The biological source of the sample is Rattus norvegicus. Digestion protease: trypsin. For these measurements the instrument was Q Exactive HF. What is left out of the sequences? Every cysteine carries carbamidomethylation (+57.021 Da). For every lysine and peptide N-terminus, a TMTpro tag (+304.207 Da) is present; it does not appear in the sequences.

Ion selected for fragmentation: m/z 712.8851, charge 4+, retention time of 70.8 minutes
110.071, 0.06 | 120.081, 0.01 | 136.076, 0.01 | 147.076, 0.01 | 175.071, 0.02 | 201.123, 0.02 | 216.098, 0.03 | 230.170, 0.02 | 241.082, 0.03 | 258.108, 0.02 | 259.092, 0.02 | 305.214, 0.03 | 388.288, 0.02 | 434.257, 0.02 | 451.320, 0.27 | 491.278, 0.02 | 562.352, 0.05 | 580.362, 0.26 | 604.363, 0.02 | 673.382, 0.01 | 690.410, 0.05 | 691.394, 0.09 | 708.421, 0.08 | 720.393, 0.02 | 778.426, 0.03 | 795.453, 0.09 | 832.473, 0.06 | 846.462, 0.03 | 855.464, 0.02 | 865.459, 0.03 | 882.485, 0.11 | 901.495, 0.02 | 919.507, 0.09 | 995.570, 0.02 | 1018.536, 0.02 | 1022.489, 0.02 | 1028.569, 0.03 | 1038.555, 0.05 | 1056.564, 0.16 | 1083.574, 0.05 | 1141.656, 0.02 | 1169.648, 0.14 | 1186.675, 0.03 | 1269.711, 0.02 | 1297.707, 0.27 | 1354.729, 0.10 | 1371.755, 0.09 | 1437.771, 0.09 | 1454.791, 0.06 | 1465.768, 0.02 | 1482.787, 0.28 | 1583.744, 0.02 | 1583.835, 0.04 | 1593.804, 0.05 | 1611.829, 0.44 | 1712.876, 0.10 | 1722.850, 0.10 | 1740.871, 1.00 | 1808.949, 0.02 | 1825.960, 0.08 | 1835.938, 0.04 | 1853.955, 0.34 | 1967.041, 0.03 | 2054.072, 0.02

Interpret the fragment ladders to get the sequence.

Precursor m/z 712.8851 at 4+ works out to 2847.511 Da neutral mass.

Beginning at water plus a proton (19.018), read the y ions from the C-terminus:
y1 451.320: +432.302 = K(+304.21)
y2 580.362: +129.042 = E
y3 708.421: +128.059 = Q
y4 795.453: +87.032 = S
y5 882.485: +87.032 = S
y6 995.570: +113.085 = L/I
Interval from the last y ion to the full peptide (MH+): 1852.95 = a gap, left open

b series | from N-terminus | start H+ (1.007):
b1 434.257: +433.250 = E with the terminal +304.21
b2 491.278: +57.021 = G
b3 604.363: +113.085 = L/I
b5 832.473: +228.110 = a gap that may be D + L/I, or E + V, or M + P (this step gives no order)
b6 919.507: +87.034 = S
b7 1056.564: +137.057 = H
b8 1169.648: +113.084 = L/I
b9 1297.707: +128.059 = Q
b10 1354.729: +57.022 = G
b11 1482.787: +128.058 = Q
b12 1611.829: +129.042 = E
b13 1740.871: +129.042 = E
b14 1853.955: +113.084 = L/I
b15 1967.041: +113.086 = L/I
b16 2054.072: +87.031 = S

Reading, N- to C-terminus: EGL[228.110 Da]SHLQGQEELLSSQEK (unresolved stretches are given as masses). Leu and Ile weigh the same, so both are written L.

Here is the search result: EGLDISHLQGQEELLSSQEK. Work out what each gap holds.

DI weighs 228.111, for the gap of 228.110.
Peptide mass: 2847.511 Da (calculated).

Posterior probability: 99%
Ions assigned:
* 451.320 = y1
* 580.362 = y2
* 708.421 = y3
* 795.453 = y4
* 882.485 = y5
* 995.570 = y6
* 434.257 = b1
* 491.278 = b2
* 604.363 = b3
* 832.473 = b5
* 919.507 = b6
* 1056.564 = b7
* 1169.648 = b8
* 1297.707 = b9
* 1354.729 = b10
* 1482.787 = b11
* 1611.829 = b12
* 1740.871 = b13
* 1853.955 = b14
* 1967.041 = b15
* 2054.072 = b16
* 562.352 = y2-H2O
* 690.410 = y3-H2O
* 691.394 = y3-NH3
* 778.426 = y4-NH3
* 865.459 = y5-NH3
* 901.495 = b6-H2O
* 1038.555 = b7-H2O
* 1465.768 = b11-NH3
* 1722.850 = b13-H2O
* 1835.938 = b14-H2O
* 1018.536 = b16-H2O++
* 1028.569 = a7
* 1141.656 = a8
* 1269.711 = a9
* 1454.791 = a11
* 1583.835 = a12
* 1712.876 = a13
* 1825.960 = a14
* 147.076 = int. SS-CO
* 175.071 = int. SS
* 201.123 = int. IS
* 216.098 = int. SQ
* 241.082 = int. EE-H2O
* 258.108 = int. QE
* 259.092 = int. EE
* 110.071 = Imm-H
* 305.214 = cleaved tag